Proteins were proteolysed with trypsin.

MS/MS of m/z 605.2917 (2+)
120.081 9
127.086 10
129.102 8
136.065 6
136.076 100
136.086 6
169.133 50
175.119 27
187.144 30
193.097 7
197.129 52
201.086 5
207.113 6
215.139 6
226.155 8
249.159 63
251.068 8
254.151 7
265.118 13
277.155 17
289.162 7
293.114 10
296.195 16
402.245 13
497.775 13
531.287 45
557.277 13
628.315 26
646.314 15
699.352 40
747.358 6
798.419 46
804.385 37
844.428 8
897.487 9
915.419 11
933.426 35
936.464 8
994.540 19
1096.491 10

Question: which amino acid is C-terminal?
Arginine, i.e. R.

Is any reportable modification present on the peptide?
Yes, the peptide has deamidation on N6.

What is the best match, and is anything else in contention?
IYEGTN(+0.98)EINR
Est. probability: 99%
Runners-up: none in contention

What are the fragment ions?
136.076 Imm-Y, 249.159 a2, 531.287 y4, 804.385 y7, 933.426 y8, 175.119 y1, 277.155 b2, 646.314 y5, 265.118 YE-CO internal, 402.245 y3, 915.419 y8-H2O, 1096.491 y9, 293.114 YE internal, 289.162 y2, 747.358 y6

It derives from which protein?
Acyl-CoA dehydrogenase (GCM10007049_11060, A0A918PSC5, Echinicola pacifica), residues 405 to 414; the same sequence is also encoded elsewhere (other genes: 1).